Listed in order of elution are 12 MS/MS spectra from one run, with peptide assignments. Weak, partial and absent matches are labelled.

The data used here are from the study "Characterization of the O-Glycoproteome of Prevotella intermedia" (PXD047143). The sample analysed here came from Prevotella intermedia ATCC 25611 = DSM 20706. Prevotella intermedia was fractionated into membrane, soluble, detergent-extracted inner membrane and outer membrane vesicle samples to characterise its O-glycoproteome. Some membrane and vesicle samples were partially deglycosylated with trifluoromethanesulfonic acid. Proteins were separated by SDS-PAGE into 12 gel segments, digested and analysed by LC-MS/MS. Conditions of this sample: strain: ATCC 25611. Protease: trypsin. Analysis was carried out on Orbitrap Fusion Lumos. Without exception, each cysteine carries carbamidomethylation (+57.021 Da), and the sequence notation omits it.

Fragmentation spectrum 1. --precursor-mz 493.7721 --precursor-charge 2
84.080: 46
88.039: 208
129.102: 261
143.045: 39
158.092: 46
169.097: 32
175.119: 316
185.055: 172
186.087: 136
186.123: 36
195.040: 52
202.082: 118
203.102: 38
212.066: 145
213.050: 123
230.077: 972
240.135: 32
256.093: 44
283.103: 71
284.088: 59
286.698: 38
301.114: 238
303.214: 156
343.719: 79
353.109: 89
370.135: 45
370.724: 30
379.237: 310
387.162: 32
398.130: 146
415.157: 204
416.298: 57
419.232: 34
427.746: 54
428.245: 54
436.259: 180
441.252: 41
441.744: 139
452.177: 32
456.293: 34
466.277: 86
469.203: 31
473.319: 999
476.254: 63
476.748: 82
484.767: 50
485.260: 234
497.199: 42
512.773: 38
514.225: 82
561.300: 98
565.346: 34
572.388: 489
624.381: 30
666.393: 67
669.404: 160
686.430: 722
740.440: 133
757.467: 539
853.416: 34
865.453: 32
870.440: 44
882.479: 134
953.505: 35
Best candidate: unknown

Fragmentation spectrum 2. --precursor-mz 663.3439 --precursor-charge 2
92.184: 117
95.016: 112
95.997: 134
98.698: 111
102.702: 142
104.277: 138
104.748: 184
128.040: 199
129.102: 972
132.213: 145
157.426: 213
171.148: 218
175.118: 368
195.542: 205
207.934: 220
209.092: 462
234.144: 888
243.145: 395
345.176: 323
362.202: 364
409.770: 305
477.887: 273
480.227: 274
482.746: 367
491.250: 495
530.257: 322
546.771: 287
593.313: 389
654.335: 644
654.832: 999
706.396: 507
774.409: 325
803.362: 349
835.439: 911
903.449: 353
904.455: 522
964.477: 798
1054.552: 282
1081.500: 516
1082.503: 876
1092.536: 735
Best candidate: no reliable match

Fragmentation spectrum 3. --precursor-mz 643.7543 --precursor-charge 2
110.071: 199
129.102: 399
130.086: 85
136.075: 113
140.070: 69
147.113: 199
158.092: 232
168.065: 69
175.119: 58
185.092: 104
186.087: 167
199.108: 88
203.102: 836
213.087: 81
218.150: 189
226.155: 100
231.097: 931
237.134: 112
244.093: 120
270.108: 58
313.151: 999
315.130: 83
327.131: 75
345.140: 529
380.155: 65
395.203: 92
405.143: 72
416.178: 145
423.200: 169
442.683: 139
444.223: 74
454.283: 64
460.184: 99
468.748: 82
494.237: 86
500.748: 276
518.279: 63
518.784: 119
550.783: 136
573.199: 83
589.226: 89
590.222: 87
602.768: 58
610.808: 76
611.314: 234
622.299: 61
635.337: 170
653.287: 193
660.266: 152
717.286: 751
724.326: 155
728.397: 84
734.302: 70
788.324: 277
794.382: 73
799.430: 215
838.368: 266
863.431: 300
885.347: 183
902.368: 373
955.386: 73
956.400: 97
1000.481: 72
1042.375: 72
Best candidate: no peptide assigned

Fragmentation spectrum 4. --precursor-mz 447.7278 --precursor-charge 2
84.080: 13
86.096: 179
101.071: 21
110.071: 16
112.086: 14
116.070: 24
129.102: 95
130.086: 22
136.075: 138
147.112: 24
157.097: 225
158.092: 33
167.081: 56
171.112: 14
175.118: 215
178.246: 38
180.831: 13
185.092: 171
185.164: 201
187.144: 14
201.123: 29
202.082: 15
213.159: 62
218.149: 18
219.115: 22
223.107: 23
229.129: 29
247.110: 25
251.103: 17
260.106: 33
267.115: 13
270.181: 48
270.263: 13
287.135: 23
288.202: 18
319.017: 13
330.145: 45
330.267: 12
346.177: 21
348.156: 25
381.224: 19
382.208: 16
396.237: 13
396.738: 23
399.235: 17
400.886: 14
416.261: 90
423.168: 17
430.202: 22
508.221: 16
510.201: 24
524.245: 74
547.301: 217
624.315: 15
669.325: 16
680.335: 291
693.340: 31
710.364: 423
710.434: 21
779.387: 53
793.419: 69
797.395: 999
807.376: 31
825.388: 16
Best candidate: unknown

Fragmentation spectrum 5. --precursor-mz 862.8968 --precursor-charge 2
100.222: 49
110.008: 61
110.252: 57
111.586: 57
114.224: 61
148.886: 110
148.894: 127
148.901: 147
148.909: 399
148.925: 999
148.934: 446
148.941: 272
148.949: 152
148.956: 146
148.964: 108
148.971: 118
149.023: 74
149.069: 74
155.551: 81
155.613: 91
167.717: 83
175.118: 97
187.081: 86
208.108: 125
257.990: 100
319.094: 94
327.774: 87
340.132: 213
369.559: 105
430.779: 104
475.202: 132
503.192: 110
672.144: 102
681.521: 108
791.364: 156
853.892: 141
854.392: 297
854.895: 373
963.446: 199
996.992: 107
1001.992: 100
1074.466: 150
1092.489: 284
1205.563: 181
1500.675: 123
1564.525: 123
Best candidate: QPMYLETAAYGHMGR, probability 90%
Ions assigned: precursor-NH3 2+ iso1 854.895, precursor-NH3 2+ 854.392, y10 1092.489, b3-NH3 340.132, y9 963.446, y11 1205.563, y7 791.364, y10-H2O 1074.466, precursor-H2O 2+ 853.892, b2-H2O 208.108, b4-NH3 503.192, y1 175.118

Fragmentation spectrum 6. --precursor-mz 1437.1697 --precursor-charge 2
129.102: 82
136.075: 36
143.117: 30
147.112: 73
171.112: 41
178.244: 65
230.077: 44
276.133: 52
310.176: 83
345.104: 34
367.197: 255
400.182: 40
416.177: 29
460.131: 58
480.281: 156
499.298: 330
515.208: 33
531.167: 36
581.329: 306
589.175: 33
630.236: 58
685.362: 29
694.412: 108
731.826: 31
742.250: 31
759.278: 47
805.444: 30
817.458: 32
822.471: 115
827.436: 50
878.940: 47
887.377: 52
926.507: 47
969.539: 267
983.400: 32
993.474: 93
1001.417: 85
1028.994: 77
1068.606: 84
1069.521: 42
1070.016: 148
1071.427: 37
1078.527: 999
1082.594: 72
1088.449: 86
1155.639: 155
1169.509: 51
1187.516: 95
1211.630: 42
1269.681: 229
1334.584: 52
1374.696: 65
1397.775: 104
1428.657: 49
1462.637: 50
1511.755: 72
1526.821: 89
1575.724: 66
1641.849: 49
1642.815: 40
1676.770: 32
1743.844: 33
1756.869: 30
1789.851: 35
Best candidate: AGDTAQTEVAADTMHYEGVVAAADGPGIR, probability 90%
Ions assigned: y5 499.298, y12 1082.594, y15 1511.755, y14 1374.696, b17-H2O 2+ 887.377, y9 827.436, precursor-NH3 2+ 1428.657, y10 926.507, y13 1211.630, immonium Y 136.075, y17 1743.844, b5 416.177, y7 685.362

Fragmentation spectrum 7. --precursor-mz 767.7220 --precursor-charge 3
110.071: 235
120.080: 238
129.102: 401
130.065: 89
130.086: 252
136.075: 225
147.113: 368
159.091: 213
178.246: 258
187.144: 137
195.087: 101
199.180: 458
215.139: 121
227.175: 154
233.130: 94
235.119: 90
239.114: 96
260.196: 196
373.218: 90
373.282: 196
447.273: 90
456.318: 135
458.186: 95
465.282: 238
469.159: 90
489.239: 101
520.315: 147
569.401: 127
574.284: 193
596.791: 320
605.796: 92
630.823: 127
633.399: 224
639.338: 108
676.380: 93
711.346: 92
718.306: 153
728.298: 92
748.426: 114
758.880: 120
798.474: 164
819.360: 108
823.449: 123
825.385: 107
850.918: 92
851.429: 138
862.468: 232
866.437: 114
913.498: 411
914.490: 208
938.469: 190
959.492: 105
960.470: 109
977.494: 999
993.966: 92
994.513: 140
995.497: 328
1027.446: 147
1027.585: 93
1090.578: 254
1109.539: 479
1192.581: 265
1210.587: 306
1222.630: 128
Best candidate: unknown
Several fragments fit a peptide of similar m/z: IITHPNFNGNTLDNDIM[+15.9949]LIK, charge 3, m/z 767.06; its peaks: y1 147.113, b2 227.175, y2 260.196, y3 373.282, b4 465.282, y4 520.315, y5 633.399, b6 676.380, y6 748.426, b7 823.449, y7 862.468, y8 977.494, b9 994.513, y9 1090.578

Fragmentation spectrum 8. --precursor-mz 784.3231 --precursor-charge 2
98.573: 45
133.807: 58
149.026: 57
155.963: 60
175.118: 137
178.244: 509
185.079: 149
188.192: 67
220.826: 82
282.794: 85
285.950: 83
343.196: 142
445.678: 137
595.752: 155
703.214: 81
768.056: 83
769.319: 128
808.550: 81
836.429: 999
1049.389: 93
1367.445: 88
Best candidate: unknown

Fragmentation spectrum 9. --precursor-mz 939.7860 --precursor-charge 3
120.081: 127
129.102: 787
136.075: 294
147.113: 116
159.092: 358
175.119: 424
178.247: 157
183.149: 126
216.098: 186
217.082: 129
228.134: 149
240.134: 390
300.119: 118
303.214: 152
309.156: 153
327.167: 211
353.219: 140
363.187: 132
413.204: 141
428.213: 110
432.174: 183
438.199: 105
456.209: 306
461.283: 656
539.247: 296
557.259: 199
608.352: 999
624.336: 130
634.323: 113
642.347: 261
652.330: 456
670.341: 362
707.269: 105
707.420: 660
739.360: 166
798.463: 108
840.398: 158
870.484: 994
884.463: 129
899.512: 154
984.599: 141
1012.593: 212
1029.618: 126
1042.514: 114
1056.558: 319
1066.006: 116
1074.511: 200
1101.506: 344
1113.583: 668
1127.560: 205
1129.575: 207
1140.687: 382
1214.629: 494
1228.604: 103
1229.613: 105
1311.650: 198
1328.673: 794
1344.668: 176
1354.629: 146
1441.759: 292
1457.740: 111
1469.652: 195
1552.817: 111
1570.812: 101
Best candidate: [-17.0265]-QKSETISTQDM[+15.9949]QLNTGWYVFGTKR, probability 99%
Ions assigned: y5 608.352, y7 870.484, y11 1328.673, y9 1113.583, y6 707.420, y4 461.283, y10 1214.629, b6-H2O 652.330, y1 175.119, b2 240.134, b6 670.341, immonium W 159.092, b10 1101.506, y8 1056.558, b4 456.209, b5-H2O 539.247, immonium Y 136.075, y12 1441.759, a6 642.347, b3 327.167, y18 2+ 1074.511, b5 557.259, y11-NH3 1311.650, internal NT 216.098, internal STQD 432.174, y23-H2O 2+ 1344.668, b7-H2O 739.360, b3-H2O 309.156, y2 303.214, internal LN 228.134, internal SE 217.082, immonium F 120.081, y18-NH3 2+ 1066.006, y18-CH4SO 2+ 1042.514, a4 428.213, b4-H2O 438.199

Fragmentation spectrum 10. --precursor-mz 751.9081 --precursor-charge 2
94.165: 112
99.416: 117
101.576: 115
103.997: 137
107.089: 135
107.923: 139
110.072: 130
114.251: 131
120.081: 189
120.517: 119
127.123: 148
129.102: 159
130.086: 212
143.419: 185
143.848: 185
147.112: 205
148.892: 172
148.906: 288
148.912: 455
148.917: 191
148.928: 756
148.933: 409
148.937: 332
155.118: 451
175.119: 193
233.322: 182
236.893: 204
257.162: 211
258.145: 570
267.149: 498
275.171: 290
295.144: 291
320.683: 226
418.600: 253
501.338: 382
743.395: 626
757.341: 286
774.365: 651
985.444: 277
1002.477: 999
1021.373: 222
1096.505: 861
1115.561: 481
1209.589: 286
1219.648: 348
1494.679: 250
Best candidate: no peptide assigned

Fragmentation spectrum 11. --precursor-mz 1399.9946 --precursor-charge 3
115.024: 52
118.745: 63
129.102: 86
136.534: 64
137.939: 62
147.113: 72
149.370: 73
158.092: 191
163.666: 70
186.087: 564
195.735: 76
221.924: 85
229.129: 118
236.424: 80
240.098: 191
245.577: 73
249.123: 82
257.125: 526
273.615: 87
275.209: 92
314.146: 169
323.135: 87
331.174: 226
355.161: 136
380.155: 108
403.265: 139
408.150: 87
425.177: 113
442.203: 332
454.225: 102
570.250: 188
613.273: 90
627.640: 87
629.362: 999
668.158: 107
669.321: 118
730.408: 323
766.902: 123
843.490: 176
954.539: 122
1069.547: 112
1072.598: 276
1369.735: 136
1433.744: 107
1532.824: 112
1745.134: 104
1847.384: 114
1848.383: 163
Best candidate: NAAGQPTGEGQVFM[+15.9949]NYDNTNELGQIVDM[+15.9949]VTQLTPEQKK, probability 90%
Ions assigned: y5 629.362, b2 186.087, b3 257.125, b5 442.203, y6 730.408, y9 1072.598, a2 158.092, b3-NH3 240.098, internal PTGEGQ 570.250, y7 843.490, b4 314.146, y3 403.265, y12-CH4SO 1369.735, internal PEQ 355.161, y13 2+ 766.902, a3 229.129, b5-NH3 425.177, y12 1433.744, y2 275.209, y1-H2O 129.102, y1 147.113

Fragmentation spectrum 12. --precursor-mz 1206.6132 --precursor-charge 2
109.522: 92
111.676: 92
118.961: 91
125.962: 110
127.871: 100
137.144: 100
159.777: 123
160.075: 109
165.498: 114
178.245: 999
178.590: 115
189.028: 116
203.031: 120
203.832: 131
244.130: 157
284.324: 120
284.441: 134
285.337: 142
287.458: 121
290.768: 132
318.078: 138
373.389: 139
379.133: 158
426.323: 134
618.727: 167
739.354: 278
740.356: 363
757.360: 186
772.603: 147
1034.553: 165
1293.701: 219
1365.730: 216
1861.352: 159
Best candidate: none found